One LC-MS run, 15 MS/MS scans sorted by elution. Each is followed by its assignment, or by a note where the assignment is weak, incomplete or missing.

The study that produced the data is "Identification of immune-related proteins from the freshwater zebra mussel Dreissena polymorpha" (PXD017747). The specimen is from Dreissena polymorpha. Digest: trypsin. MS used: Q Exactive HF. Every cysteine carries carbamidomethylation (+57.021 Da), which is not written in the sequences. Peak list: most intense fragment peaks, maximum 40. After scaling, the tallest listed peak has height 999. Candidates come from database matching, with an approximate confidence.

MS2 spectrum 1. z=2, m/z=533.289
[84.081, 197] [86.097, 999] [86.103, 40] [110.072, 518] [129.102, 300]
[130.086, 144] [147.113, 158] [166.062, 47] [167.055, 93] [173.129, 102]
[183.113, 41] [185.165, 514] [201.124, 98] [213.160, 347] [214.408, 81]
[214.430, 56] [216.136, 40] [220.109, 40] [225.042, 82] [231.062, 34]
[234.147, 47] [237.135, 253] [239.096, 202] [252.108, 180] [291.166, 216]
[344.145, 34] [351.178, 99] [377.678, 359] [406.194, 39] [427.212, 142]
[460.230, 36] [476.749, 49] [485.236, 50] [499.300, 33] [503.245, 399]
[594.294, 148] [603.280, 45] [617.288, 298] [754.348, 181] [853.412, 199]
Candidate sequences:
  IVVHNPDGSK (prob. 99%)
Explained intensity: 83%
Bonds covered: 9 of 9
Peptide ends: one end was not made by the enzyme
Assigned peaks:
y1: 147.113
y2: 234.147
y3: 291.166
y4: 406.194
y5: 503.245
y6: 617.288
y7: 754.348
y7++: 377.678
y8: 853.412
y8++: 427.212
y9++: 476.749
b2: 213.160
b9++: 460.230
y1-H2O: 129.102
y1-NH3: 130.086
y2-H2O: 216.136
y5-H2O: 485.236
a2: 185.165
VH internal: 237.135
HN internal: 252.108
VHN internal: 351.178
imm. K-NH3: 84.081
imm. L/I: 86.097
imm. H: 110.072

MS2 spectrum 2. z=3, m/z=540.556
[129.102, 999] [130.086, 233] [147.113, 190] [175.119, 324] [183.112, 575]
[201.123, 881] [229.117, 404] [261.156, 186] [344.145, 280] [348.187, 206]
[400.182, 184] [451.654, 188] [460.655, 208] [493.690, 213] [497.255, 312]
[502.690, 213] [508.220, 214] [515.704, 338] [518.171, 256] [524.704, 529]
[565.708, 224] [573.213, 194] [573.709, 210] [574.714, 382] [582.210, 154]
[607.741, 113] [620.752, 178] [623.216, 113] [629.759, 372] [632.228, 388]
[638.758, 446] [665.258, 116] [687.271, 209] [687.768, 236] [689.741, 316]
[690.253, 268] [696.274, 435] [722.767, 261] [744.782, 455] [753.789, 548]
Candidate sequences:
  LDDLDTSKGECSGGK and a calcium ion in place of two protons (+37.947 Da), position not fixed by the fragments (prob. 90%)
Assigned peaks:
y1: 147.113
y3: 261.156
y4: 348.187
y5: 508.220
y10++: 524.704
y11++: 582.210
y12++: 638.758
y13++: 696.274
y14++: 753.789
b2: 229.117
b3: 344.145
y1-H2O: 129.102
y1-NH3: 130.086
y10-H2O++: 515.704
y11-H2O++: 573.213
y11-NH3++: 573.709
y12-H2O++: 629.759
y13-H2O++: 687.271
y13-NH3++: 687.768
y14-H2O++: 744.782
a2: 201.123

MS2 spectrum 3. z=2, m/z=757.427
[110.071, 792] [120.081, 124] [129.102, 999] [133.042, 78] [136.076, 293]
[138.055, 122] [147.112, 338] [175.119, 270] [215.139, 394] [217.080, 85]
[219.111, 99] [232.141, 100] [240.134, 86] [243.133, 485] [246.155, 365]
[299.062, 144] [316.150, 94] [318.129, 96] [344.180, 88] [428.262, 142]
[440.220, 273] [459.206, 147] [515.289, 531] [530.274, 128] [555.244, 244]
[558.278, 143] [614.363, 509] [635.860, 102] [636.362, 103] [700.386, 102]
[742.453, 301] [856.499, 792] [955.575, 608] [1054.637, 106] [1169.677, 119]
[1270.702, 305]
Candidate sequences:
  LETDVVNKVSPVGR selected as M+1 (prob. 99%)
Explained intensity: 57%
Bonds covered: 12 of 13
Assigned peaks:
y1: 175.119
y2: 232.141
y4: 428.262
y5: 515.289
y6: 614.363
y7: 742.453
y8: 856.499
y9: 955.575
y10: 1054.637
y11: 1169.677
y12: 1270.702
y12++: 635.860
y13++: 700.386
b2: 243.133
b3: 344.180
b4: 459.206
b5: 558.278
a2: 215.139
TD internal: 217.080
TDV internal: 316.150
y12++ isotope: 636.362

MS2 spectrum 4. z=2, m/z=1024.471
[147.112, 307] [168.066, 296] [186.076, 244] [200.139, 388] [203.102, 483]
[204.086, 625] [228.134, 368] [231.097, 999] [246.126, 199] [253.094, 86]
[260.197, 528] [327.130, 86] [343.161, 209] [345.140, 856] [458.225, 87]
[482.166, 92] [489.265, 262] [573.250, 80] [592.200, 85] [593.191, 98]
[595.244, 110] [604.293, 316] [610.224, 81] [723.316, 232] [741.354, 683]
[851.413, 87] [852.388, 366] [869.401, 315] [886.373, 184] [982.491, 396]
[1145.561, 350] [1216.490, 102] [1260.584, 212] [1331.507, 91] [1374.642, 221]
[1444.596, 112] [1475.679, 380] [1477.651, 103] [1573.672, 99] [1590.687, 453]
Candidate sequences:
  TENLDTN(deam)DYLQHDIDLK (prob. 70%)
  TENLDTNDYLQ(deam)HDIDLK (prob. 20%)
Too few site-determining ions to place the modification firmly.
Assigned peaks (top candidate):
y1: 147.112
y2: 260.197
y11: 1374.642
b2: 231.097
b3: 345.140
b4: 458.225
b5: 573.250
b12++: 723.316
b3-H2O: 327.130
b15-NH3++: 886.373
a2: 203.102
NL-CO internal: 200.139
NL internal: 228.134
HD internal: 253.094
NLD internal: 343.161

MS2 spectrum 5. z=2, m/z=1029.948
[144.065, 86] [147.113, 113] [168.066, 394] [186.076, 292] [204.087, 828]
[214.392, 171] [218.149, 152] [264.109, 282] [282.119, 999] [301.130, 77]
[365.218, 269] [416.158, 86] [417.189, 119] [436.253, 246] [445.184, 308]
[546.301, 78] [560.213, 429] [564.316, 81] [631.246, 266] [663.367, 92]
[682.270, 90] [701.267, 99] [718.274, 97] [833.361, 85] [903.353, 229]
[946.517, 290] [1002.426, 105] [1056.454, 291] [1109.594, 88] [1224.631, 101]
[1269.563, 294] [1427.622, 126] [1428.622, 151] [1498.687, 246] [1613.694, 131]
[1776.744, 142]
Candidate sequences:
  SGHFETAEAVCASM(ox)QAFAK selected as M+1 (prob. 55%)
  SGHFETAEAVCASM(ox)Q(deam)AFAK (prob. 30%)
Either deamidation, or the instrument picked a heavier isotope.
Assigned peaks (top candidate):
y1: 147.113
y2: 218.149
y3: 365.218
y4: 436.253
y5: 564.316
b3: 282.119
b3-H2O: 264.109

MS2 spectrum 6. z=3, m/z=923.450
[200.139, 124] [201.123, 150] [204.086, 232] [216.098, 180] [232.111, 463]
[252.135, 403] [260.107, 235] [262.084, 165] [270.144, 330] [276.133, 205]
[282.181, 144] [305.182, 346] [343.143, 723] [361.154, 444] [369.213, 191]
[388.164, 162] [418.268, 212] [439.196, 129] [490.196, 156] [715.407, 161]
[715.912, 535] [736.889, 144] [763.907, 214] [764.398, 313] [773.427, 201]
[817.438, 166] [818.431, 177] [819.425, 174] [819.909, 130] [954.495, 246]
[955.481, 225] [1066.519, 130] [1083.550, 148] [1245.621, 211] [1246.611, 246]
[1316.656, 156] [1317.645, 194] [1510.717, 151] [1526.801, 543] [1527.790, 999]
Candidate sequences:
  VTCVQSQYFQPLAYQHGDQ(deam)VLSAK (prob. 70%)
  VTCVQSQYFQPLAYQ(deam)HGDQVLSAK (prob. 10%)
Too few site-determining ions to place the modification firmly.
Assigned peaks (top candidate):
y3: 305.182
y4: 418.268
y8: 818.431
y9: 955.481
y10: 1083.550
y11: 1246.611
y12: 1317.645
y14: 1527.790
y14++: 764.398
b2: 201.123
b3: 361.154
y2-H2O: 200.139
y10-NH3: 1066.519
y15-H2O++: 819.425
y15-NH3++: 819.909
b3-H2O: 343.143
QS internal: 216.098
CV-CO internal: 232.111
CV internal: 260.107
TC internal: 262.084
FQ internal: 276.133
PLA internal: 282.181
CVQ internal: 388.164
QYF internal: 439.196

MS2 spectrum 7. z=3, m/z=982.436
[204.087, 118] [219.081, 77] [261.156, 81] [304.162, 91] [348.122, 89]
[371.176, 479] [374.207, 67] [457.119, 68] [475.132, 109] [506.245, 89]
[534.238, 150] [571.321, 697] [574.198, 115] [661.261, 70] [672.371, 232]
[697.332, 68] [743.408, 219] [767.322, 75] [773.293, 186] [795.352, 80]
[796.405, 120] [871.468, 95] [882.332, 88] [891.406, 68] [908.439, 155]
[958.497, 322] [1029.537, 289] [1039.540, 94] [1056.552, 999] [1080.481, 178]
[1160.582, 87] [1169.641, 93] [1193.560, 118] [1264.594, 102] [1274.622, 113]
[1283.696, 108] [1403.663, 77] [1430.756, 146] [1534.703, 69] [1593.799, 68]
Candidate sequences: unknown

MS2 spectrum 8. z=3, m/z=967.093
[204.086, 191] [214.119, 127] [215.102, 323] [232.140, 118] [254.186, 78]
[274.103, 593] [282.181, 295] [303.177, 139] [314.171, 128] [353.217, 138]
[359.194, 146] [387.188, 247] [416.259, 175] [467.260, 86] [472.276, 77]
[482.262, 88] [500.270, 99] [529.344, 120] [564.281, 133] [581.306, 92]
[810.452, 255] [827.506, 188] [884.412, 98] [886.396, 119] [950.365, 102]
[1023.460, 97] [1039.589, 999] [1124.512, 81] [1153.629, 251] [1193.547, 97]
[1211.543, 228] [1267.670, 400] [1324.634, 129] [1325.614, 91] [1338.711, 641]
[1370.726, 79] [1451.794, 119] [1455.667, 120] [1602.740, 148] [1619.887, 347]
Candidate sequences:
  NVNNTSCDMFLFMISTHGDEQANPR selected as M+1 (prob. 85%)
Explained intensity: 13%
Bonds covered: 8 of 24
Assigned peaks:
y8: 886.396
y9: 1023.460
y10: 1124.512
y11: 1211.543
y12: 1324.634
y13: 1455.667
y14: 1602.740
b2: 214.119

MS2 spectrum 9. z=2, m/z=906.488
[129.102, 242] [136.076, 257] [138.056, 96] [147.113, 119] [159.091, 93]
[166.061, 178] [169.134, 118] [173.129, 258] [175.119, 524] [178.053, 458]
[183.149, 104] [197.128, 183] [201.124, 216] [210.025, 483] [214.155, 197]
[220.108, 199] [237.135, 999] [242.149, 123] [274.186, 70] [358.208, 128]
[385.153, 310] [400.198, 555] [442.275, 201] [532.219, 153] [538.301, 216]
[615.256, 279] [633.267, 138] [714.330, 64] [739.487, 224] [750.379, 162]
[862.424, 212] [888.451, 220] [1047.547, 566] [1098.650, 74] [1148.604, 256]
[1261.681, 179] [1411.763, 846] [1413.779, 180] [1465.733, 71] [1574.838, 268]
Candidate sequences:
  VHYPSEMLDALIPAVR selected as M+1 (prob. 85%)
Explained intensity: 39%
Bonds covered: 7 of 15
Assigned peaks:
y1: 175.119
y2: 274.186
y4: 442.275
y7: 739.487
y10: 1098.650
y13: 1411.763
y14: 1574.838
b2: 237.135
b3: 400.198
imm. Y: 136.076

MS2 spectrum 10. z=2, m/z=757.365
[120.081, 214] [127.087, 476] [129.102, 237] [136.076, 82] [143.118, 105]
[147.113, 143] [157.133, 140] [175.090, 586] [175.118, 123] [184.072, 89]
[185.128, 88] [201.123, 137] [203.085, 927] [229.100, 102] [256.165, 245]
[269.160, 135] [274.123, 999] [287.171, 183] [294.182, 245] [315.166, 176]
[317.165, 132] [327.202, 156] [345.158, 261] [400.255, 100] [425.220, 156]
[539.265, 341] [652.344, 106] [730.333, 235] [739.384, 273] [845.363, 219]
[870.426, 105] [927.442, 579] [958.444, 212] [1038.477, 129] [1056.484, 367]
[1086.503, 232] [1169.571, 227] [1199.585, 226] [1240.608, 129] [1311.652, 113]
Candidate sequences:
  AMAALEGMSINMFK (prob. 75%)
Assigned peaks:
y1: 147.113
y2: 294.182
y3: 425.220
y4: 539.265
y5: 652.344
y6: 739.384
y7: 870.426
y8: 927.442
y9: 1056.484
y10: 1169.571
y11: 1240.608
y12: 1311.652
b2: 203.085
b3: 274.123
b4: 345.158
y1-H2O: 129.102
y9-H2O: 1038.477
a2: 175.090
a4: 317.165
AL-CO internal: 157.133
AL internal: 185.128
SI internal: 201.123
AAL internal: 256.165
SIN internal: 315.166
imm. F: 120.081

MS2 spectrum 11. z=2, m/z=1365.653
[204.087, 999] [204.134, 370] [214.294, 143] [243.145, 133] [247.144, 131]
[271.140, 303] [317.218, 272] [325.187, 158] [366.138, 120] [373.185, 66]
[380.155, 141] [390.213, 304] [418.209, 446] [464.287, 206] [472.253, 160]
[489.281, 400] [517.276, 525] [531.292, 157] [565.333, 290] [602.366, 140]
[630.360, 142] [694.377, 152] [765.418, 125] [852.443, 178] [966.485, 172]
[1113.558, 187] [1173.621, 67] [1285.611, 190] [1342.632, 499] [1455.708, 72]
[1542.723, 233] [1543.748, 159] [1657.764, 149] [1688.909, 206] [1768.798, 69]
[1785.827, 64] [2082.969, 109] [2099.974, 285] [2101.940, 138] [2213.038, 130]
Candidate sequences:
  GGGVFVIGQEQDSLGGDFNSAETFIGK selected as M+1 (prob. 99%)
Explained intensity: 64%
Bonds covered: 18 of 26
Assigned peaks:
y2: 204.134
y3: 317.218
y4: 464.287
y5: 565.333
y6: 694.377
y7: 765.418
y8: 852.443
y9: 966.485
y10: 1113.558
y12: 1285.611
y13: 1342.632
y14: 1455.708
y16: 1657.764
y17: 1785.827
y21: 2213.038
b4: 271.140
b5: 418.209
b6: 517.276
b7: 630.360
y17-NH3: 1768.798
a4: 243.145
a5: 390.213
a6: 489.281
a7: 602.366
VF internal: 247.144

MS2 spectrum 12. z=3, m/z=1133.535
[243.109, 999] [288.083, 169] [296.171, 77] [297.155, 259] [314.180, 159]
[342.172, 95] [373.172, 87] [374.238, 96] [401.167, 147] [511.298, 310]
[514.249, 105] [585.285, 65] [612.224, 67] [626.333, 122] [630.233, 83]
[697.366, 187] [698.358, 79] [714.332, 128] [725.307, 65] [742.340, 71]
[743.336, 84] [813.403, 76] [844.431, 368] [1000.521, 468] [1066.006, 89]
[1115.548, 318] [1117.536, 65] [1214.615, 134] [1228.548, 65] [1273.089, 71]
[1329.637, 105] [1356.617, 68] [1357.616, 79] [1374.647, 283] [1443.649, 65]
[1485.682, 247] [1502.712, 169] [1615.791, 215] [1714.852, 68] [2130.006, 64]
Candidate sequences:
  GNAVN(deam)GDILAEVDGQDDVIQCVDGVFADHNLK (prob. 98%)
Explained intensity: 79%
Bonds covered: 16 of 31
Assigned peaks:
y3: 374.238
y4: 511.298
y5: 626.333
y6: 697.366
y7: 844.431
y9: 1000.521
y10: 1115.548
y11: 1214.615
y12: 1374.647
y13: 1502.712
y14: 1615.791
y15: 1714.852
y19: 2130.006
b3: 243.109
b4: 342.172
b8: 742.340
y12-H2O: 1356.617
y12-NH3: 1357.616
y13-NH3: 1485.682
y13-NH3++: 743.336
y22-NH3++: 1228.548
b7-NH3: 612.224
b8-NH3: 725.307
a4: 314.180
N(deam)GD internal: 288.083
N(deam)GDI internal: 401.167

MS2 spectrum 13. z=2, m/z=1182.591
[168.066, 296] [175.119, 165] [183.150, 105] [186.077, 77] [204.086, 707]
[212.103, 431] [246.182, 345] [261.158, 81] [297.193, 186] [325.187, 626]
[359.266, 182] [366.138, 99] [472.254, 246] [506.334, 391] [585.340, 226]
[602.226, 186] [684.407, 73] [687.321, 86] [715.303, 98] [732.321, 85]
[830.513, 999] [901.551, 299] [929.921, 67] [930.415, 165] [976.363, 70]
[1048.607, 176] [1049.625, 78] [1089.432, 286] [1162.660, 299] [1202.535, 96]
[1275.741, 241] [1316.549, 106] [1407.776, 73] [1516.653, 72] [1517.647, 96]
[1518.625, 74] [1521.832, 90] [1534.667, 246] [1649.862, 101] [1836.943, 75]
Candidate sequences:
  LPTGCGEQN(deam)MLNFAPNIFIVK (prob. 75%)
  LPTGCGEQ(deam)NMLNFAPNIFIVK (prob. 10%)
Too few site-determining ions to place the modification firmly.
Assigned peaks (top candidate):
y2: 246.182
y3: 359.266
y4: 506.334
y7: 830.513
y8: 901.551
y9: 1048.607
y10: 1162.660
y11: 1275.741
y13: 1521.832
y14: 1649.862
b7: 715.303
b10: 1089.432
b12: 1316.549
b14: 1534.667
b14-H2O: 1516.653
b14-NH3: 1517.647
a2: 183.150
PN internal: 212.103
IF internal: 261.158
PNI internal: 325.187
PNIF internal: 472.254
PNIFI internal: 585.340
PTGCGE internal: 602.226
PNIFIV internal: 684.407

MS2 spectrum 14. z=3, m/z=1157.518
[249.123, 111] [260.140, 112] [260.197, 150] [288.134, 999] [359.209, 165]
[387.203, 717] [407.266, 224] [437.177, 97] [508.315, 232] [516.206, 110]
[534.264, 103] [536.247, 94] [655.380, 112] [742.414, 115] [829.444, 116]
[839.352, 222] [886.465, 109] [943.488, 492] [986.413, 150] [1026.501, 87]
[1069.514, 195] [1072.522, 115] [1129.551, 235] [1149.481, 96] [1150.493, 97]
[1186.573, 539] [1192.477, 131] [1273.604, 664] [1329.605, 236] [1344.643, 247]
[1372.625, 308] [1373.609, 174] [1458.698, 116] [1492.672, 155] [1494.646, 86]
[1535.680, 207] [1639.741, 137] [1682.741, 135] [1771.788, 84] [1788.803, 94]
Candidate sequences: unidentified

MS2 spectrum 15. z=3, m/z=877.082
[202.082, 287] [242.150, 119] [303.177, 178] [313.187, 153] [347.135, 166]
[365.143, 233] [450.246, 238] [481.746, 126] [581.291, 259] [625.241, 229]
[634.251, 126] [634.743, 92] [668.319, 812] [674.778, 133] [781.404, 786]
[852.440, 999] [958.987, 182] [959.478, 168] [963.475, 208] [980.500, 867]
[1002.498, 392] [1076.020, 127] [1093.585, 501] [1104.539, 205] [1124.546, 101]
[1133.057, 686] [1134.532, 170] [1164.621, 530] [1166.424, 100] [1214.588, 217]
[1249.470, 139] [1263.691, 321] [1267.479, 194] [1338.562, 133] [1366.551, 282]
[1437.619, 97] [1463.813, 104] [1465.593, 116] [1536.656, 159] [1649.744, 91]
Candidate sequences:
  NSYGGFSSTQDTVVALQALSMFGAR plus a sodium ion in place of a proton (+21.982 Da), site not determined (prob. 90%)
Assigned peaks:
y3: 303.177
y4: 450.246
y5: 581.291
y6: 668.319
y7: 781.404
y8: 852.440
y9: 980.500
y10: 1093.585
y11: 1164.621
y12: 1263.691
y14: 1463.813
y18++: 958.987
y19++: 1002.498
y20++: 1076.020
y21++: 1104.539
y22++: 1133.057
y23++: 1214.588
b2: 202.082
b3: 365.143
b11: 1166.424
b12: 1267.479
b13: 1366.551
b15: 1536.656
b16: 1649.744
y9-NH3: 963.475
y9-H2O++: 481.746
y22-NH3++: 1124.546
b3-H2O: 347.135
b12-H2O: 1249.470
a13: 1338.562
LQ internal: 242.150
ALQ internal: 313.187